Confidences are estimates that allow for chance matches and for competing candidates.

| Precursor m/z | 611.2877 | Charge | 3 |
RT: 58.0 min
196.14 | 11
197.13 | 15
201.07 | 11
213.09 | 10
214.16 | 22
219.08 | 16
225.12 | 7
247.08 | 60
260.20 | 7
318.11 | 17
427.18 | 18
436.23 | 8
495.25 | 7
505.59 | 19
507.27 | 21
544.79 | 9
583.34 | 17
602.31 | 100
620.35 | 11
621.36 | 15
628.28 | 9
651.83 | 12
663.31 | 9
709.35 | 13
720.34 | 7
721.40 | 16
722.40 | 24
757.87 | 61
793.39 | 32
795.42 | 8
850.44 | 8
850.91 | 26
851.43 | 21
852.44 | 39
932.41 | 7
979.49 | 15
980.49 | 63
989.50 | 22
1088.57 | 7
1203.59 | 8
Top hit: MDAPDVDVHGPDWHLK
Assignment confidence: almost certain
Monoisotopic mass: 1830.8359 Da
Mass error: +2.9 ppm
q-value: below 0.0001
Neutral mass: 1830.841 Da
Order not fixed by the main ion series: P11-D12, W13-H14, L15-K16
Ions assigned: 213.09 -> internal PD | 219.08 -> a2 | 247.08 -> b2 | 260.20 -> y2 | 318.11 -> b3 | 427.18 -> internal PDVD | 495.25 -> y8 2+ | 505.59 -> y13 3+ | 544.79 -> y9 2+ | 583.34 -> y4 | 651.83 -> y11 2+ | 663.31 -> internal PDVDVH | 709.35 -> y12 2+ | 757.87 -> y13 2+ | 793.39 -> y14 2+ | 795.42 -> y6 | 850.91 -> y15 2+ | 852.44 -> y7 | 989.50 -> y8 | 1088.57 -> y9 | 1203.59 -> y10
Likely co-fragmented peptide: QIEETLANFR/2 at m/z 610.82, with 436.23 -> y3 | 507.27 -> y4 | 620.35 -> y5 | 721.40 -> y6 | 850.44 -> y7 | 979.49 -> y8

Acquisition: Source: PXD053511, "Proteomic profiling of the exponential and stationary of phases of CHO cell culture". The sample derives from Cricetulus griseus. Protein digestion was performed with trypsin. Instrument: Orbitrap Eclipse (fragmentation by HCD).